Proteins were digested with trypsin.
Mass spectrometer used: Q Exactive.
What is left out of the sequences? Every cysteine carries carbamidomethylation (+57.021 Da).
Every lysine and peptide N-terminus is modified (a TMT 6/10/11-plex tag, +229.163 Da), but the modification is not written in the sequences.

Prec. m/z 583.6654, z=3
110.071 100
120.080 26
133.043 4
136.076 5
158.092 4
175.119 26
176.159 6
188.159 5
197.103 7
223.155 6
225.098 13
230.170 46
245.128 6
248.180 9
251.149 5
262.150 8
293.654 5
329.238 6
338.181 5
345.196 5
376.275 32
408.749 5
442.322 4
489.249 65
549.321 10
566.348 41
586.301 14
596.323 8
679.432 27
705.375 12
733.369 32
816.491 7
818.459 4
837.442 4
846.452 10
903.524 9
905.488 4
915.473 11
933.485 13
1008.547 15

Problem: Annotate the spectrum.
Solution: 376.275 -> y1, 566.348 -> y2, 679.432 -> y3, 816.491 -> y4, 408.749 -> y4^2, 903.524 -> y5, 489.249 -> b3, 586.301 -> b4, 733.369 -> b5, 846.452 -> b6, 933.485 -> b7, 549.321 -> y2-NH3, 915.473 -> b7-H2O, 705.375 -> a5, 818.459 -> a6, 905.488 -> a7, 197.103 -> internal-SH-CO, 223.155 -> internal-HL-CO, 225.098 -> internal-SH, 245.128 -> internal-PF, 251.149 -> internal-HL, 338.181 -> internal-ISH, 110.071 -> imm H, 120.080 -> imm F, 230.170 -> tag ion

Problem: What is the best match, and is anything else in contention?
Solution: SGDPFISHLW[Trp->Kynurenin]K
Reliability: high
Not ruled out: none found

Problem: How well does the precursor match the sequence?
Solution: Theory gives m/z 583.6627; the error is then +4.6 ppm.

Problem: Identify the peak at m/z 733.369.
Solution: Ion: b5. m/z: 733.369. Corresponds to the first 5 residues (SGDPF), charge 1+.

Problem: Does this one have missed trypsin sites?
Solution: No site was missed.